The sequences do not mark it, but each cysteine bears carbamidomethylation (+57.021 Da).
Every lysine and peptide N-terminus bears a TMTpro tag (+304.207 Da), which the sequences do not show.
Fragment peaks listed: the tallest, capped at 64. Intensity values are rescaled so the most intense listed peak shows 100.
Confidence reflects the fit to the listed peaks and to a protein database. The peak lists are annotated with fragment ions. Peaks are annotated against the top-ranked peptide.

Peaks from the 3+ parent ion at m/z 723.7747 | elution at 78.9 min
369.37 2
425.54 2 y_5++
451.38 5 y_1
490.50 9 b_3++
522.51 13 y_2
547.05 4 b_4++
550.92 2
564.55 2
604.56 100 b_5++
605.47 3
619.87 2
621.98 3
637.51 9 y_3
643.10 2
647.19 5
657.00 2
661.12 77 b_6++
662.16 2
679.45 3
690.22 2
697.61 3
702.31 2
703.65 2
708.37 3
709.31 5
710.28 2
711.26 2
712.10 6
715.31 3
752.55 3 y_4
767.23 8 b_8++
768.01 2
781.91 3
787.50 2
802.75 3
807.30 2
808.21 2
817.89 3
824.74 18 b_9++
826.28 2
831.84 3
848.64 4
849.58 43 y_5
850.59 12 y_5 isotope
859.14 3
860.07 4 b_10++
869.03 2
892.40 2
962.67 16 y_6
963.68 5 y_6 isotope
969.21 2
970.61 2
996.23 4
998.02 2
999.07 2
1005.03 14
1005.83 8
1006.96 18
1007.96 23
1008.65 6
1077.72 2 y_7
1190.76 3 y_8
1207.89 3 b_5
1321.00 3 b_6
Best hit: KLELDIPDDAK
Estimated confidence: 0.99
Chemical formula: C79[13C]21H168N16[15N]6O29; Monoisotopic mass: 2168.2874 Da; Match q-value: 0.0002; Protein: Disks large-associated protein 5 (DLGAP5, Q15398); Species: Homo sapiens

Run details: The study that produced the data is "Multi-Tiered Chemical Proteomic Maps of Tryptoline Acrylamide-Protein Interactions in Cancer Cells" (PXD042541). The origin of the sample is Homo sapiens. The sample: strain: Ramos; material: cells. Protease: trypsin. Fragmentation technique: CID. Low-resolution MS/MS; allow 0.5 m/z on fragment masses.